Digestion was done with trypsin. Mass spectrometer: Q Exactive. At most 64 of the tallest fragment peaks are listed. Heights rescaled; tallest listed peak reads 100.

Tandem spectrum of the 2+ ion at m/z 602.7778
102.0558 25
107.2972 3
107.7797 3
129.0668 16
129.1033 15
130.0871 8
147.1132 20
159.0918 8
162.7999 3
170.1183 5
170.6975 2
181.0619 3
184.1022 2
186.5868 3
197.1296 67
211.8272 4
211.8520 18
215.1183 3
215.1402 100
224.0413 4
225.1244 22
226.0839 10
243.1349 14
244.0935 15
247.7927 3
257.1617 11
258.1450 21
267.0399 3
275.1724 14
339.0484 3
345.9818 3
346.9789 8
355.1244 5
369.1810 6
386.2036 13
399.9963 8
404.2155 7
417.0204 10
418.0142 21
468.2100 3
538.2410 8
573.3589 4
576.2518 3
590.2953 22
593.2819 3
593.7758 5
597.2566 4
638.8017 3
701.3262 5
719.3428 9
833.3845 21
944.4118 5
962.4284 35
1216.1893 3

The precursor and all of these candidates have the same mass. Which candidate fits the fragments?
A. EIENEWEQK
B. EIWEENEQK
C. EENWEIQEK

Candidate A.

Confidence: confident
Ion assignments:
y1	147.1132
y2	275.1724
y3	404.2155
y4	590.2953
y5	719.3428
y6	833.3845
y7	962.4284
b2	243.1349
y1-H2O	129.1033
y1-NH3	130.0871
y2-H2O	257.1617
y2-NH3	258.1450
y3-H2O	386.2036
y5-H2O	701.3262
y7-H2O	944.4118
b2-H2O	225.1244
b4-H2O	468.2100
b5-H2O	597.2566
a1	102.0558
a2	215.1402
precursor-H2O++	593.7758
internal EN-H2O	226.0839
internal EN	244.0935
immonium W	159.0918